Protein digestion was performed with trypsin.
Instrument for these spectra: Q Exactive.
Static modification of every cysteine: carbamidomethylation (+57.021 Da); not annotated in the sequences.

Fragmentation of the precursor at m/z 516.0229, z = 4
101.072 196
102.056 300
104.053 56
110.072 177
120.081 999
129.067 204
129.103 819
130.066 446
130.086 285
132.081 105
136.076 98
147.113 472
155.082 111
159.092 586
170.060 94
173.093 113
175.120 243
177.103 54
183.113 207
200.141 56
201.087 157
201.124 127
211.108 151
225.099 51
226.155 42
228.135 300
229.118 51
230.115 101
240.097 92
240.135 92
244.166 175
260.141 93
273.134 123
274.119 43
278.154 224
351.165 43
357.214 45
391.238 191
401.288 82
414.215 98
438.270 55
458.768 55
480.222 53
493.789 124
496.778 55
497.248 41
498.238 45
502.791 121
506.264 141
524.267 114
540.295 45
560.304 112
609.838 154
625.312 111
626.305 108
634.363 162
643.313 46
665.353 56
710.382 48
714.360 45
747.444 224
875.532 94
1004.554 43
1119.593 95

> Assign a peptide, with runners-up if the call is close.
#1 LNWTQAEVDEKLKDIMK	near certain, 99%

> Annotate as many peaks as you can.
{"129.103": "y1-H2O", "159.092": "Imm-W", "147.113": "y1", "102.056": "Imm-E", "228.135": "b2", "130.086": "y1-NH3", "278.154": "y2", "747.444": "y6", "101.072": "Imm-Q", "391.238": "y3", "634.363": "y5", "201.087": "internal AE", "609.838": "y10 2+", "211.108": "b2-NH3", "506.264": "y4", "201.124": "internal EV-CO", "493.789": "y8-H2O 2+", "502.791": "y8 2+", "173.093": "internal AE-CO", "560.304": "y9 2+", "625.312": "b5-H2O", "626.305": "b5-NH3", "230.115": "internal TQ", "414.215": "b3", "1119.593": "y9", "875.532": "y7", "260.141": "y2-H2O", "104.053": "Imm-M", "665.353": "y11-H2O 2+", "200.141": "a2", "438.270": "y7 2+", "229.118": "internal EV", "643.313": "b5", "357.214": "internal LKD", "714.360": "b6", "498.238": "b4-NH3", "497.248": "b4-H2O"}

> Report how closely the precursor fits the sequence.
Error in ppm: +0.6 (calculated m/z 516.0226).

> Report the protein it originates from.
NADP-specific glutamate dehydrogenase (gdh, P00369), residues 388 to 404.